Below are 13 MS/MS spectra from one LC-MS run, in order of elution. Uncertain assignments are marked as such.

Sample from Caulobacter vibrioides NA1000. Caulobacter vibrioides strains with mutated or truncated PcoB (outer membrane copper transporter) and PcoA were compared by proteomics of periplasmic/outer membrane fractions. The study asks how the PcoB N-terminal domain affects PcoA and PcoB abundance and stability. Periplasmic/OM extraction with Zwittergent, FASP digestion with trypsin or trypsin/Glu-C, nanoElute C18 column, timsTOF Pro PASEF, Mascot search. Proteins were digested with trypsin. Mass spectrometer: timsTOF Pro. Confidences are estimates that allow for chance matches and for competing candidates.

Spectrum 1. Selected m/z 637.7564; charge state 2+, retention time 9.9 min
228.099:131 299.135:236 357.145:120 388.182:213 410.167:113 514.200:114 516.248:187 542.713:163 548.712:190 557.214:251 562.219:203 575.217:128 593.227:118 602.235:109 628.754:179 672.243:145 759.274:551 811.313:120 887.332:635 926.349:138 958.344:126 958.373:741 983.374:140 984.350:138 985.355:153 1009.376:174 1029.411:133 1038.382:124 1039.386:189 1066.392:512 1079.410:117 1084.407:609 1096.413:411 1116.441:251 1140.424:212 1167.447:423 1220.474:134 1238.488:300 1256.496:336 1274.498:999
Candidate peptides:
#1 ASSAAQSDAGDTTA + a sodium ion in place of a proton (+21.982 Da) (site open) 90%
Peaks accounted for:
228.099 b3-18
299.135 b4-18
388.182 b5
516.248 b6
628.754 p-18^2
672.243 y7
759.274 y8
811.313 b9
887.332 y9
958.373 y10
983.374 b11
1029.411 y11
1066.392 b12-18
1084.407 b12
1116.441 y12
1167.447 b13-18

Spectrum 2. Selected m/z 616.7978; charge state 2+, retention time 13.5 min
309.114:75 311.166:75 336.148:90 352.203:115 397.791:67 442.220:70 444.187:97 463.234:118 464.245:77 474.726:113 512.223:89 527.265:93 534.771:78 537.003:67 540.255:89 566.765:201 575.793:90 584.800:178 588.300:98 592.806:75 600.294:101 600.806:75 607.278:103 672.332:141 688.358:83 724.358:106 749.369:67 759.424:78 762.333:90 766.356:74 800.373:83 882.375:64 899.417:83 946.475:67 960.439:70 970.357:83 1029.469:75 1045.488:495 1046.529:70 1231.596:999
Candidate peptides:
#1 VSVM(+15.99)GAHAGAMGK picked at isotope +1 45%
Peaks accounted for:
463.234 y5
566.765 y12^2
1045.488 y11
1231.596 p

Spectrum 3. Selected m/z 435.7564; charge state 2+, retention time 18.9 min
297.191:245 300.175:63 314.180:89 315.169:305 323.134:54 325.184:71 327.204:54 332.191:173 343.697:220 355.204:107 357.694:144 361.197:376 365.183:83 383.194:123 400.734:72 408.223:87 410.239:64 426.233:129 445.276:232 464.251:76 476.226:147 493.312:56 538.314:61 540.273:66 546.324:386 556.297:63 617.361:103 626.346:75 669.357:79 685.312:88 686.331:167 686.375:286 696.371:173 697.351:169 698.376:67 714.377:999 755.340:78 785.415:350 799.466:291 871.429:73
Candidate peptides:
#1 ALS(-18.01)ATLQGK 90%
Elemental formula: C38H67N11O12
Cleavages seen: 6 of 8
Peaks accounted for:
297.191 a4
300.175 y6-18^2
314.180 y3-18
315.169 y3-17
325.184 b4
332.191 y3
343.697 y7^2
408.223 b5-18
426.233 b5
445.276 y4
546.324 y5
617.361 y6
669.357 y7-17
686.375 y7
799.466 y8

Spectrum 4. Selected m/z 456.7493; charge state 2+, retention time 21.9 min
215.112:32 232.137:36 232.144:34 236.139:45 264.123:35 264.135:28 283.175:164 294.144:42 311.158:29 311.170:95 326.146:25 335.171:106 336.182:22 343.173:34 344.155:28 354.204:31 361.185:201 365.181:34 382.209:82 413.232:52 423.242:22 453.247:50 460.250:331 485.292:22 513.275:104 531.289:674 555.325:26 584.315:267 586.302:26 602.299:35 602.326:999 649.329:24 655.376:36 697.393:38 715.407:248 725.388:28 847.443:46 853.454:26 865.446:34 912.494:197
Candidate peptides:
#1 GS(-18.01)ALAAVEGR 85%
Elemental formula: C38H65N13O13
Cleavages seen: 6 of 9
Peaks accounted for:
215.112 y2-17
232.137 y2
283.175 a4
311.170 b4
343.173 y3-18
344.155 y3-17
361.185 y3
382.209 b5
453.247 b6
460.250 y4
513.275 y5-18
531.289 y5
584.315 y6-18
602.326 y6
697.393 y7-18
715.407 y7
912.494 p

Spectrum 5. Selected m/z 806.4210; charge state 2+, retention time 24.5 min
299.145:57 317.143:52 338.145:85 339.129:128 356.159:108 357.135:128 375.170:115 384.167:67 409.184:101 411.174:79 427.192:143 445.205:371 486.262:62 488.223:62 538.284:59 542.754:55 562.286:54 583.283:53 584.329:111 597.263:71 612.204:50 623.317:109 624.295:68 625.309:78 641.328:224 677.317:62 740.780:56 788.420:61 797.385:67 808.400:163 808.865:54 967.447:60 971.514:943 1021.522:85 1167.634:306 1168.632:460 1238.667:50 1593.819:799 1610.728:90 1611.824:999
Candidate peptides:
#1 QGSTAPVPAQLSAEQK 90%
Elemental formula: C68H114N20O25
Cleavages seen: 4 of 15
Specificity: one end was not made by the enzyme
Peaks accounted for:
356.159 b4-18
357.135 b4-17
427.192 b5-18
445.205 b5
486.262 y9^2
562.286 y5
584.329 y11^2
623.317 b7-18
624.295 b7-17
641.328 b7
971.514 y9
1167.634 y11
1238.667 y12

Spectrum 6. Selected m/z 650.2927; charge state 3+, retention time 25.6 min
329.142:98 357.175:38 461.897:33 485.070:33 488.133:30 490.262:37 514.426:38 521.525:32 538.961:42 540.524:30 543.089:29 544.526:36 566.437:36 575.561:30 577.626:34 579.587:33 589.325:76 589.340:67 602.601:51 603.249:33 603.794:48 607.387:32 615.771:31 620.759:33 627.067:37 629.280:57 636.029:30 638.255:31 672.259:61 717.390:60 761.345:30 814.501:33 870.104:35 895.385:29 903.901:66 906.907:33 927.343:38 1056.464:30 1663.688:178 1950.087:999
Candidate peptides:
#1 AAVDAGYAPNDYQVGQTGK + an aluminium ion in place of three protons (+23.958 Da) (site open) 40%
Peaks accounted for:
357.175 b4
490.262 y5
589.325 y6
615.771 y11^2
717.390 y7
761.345 y14^2
895.385 y17-17^2
903.901 y17^2

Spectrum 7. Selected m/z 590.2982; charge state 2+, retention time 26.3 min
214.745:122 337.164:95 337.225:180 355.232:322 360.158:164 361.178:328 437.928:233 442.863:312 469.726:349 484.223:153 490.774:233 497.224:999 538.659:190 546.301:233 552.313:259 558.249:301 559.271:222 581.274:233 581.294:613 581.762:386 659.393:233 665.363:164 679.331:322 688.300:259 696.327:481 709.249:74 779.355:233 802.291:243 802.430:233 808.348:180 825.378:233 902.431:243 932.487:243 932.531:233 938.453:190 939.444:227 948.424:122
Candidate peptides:
#1 QLLEAGAHFGH 60%
Peaks accounted for:
337.164 int. AGAH
337.225 b3-18
355.232 b3
469.726 y9^2
497.224 y4
581.294 p-18^2
665.363 b7-18
696.327 y7
802.430 b8-18
825.378 y8
938.453 y9

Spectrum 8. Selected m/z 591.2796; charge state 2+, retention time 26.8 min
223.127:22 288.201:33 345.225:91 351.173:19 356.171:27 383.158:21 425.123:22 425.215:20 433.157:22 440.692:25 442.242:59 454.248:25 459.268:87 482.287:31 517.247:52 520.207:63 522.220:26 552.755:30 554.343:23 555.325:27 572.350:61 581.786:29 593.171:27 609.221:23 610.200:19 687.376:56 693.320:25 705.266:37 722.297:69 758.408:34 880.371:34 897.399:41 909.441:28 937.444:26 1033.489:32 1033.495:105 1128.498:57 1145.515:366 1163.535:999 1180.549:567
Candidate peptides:
#1 QGVDADINGLR plus an aluminium ion in place of three protons (+23.958 Da), site not determined 90%
Peaks accounted for:
288.201 y2
345.225 y3
440.692 y8-17^2
442.242 y4-17
459.268 y4
555.325 y5-17
572.350 y5
593.171 b6-17
610.200 b6
687.376 y6
705.266 b7-18
758.408 y7
880.371 y8-17
897.399 y8

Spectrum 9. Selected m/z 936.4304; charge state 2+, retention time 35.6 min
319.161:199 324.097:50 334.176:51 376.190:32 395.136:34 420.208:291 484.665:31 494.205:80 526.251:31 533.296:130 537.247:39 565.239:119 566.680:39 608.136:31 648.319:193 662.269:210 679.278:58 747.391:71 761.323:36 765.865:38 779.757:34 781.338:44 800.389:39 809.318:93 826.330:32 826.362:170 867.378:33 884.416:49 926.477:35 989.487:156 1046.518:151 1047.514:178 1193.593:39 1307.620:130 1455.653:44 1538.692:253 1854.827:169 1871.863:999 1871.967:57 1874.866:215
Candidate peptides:
#1 GLYC(+57.02)ANFGGGQVDITN(+0.98)GK 95%
Elemental formula: C80H122N22O28S
Cleavages seen: 11 of 17
Peaks accounted for:
319.161 y3
334.176 b3
395.136 int. YC(+57.02)A
420.208 y4
494.205 b4
533.296 y5
537.247 a5
565.239 b5
648.319 y6
662.269 b6-17
679.278 b6
747.391 y7
809.318 b7-17
826.362 b7
989.487 y10
1046.518 y11
1047.514 y11 iso1
1193.593 y12
1307.620 y13
1538.692 y15
1871.863 p

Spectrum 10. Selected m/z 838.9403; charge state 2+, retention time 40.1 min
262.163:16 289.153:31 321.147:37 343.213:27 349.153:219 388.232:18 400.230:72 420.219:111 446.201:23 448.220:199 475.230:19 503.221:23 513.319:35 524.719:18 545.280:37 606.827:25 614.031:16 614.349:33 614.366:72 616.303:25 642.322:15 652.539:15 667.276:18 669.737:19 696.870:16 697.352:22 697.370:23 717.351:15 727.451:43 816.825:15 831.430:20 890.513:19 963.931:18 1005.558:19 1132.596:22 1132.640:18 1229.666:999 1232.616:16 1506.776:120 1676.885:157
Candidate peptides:
#1 AVGGYPGANYLTLGAPR 99%
Elemental formula: C76H117N21O22
Cleavages seen: 10 of 16
Specificity: one end was not made by the enzyme
Peaks accounted for:
343.213 y3
349.153 int. ANY
400.230 y4
448.220 b5
513.319 y5
545.280 b6
606.827 y12-17^2
614.366 y6
696.870 y13^2
697.370 y13^2 iso1
727.451 y7
890.513 y8
1229.666 y12
1506.776 y15
1676.885 p

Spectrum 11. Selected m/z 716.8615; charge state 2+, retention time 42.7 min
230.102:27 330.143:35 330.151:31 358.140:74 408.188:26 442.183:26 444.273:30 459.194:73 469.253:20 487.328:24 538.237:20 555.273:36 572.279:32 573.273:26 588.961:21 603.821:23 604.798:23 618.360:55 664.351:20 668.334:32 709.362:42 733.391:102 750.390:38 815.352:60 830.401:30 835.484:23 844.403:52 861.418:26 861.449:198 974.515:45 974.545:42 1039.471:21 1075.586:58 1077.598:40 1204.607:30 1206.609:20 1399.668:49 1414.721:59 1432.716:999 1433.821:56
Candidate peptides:
#1 PMETIQDMAGLVK 99%
Elemental formula: C61H105N15O20S2
Cleavages seen: 8 of 12
Peaks accounted for:
330.151 a3
358.140 b3
459.194 b4
487.328 y5
572.279 b5
618.360 y6
668.334 y12^2
733.391 y7
815.352 b7
861.449 y8
974.545 y9
1075.586 y10
1204.607 y11
1432.716 p

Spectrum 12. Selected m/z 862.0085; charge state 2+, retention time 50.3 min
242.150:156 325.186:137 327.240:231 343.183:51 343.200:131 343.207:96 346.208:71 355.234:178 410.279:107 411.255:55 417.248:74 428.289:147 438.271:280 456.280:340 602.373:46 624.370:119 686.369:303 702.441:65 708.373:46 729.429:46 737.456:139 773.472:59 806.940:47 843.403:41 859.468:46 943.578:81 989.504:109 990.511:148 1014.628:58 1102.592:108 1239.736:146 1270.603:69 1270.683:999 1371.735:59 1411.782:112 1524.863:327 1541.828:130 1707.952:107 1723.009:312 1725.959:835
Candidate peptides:
#1 VVLN(+0.98)GPGAAGIASLELIK 90%
Elemental formula: C78H135N19O24
Cleavages seen: 7 of 17
Peaks accounted for:
702.441 y6
773.472 y7
943.578 y9
1014.628 y10
1239.736 y13
1411.782 y15
1524.863 y16
1723.009 p

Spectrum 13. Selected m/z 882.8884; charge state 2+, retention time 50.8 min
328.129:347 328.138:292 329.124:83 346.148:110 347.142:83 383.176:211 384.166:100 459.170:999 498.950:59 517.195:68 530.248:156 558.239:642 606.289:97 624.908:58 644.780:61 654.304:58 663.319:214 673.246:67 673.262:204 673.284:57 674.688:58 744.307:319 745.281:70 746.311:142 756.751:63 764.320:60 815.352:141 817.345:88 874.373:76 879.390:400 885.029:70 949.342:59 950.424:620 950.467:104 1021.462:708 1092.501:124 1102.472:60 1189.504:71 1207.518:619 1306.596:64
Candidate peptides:
#1 C(+39.99)LAMVDAAADTGC(+57.02)DAIK 70%
Peaks accounted for:
328.129 b3
459.170 b4
530.248 a5
558.239 b5
606.289 y5
663.319 y6
673.262 b6
744.307 b7
815.352 b8
874.373 p-17^2
879.390 y8
950.424 y9
1021.462 y10
1092.501 y11
1102.472 b11
1189.504 y12-18
1207.518 y12
1306.596 y13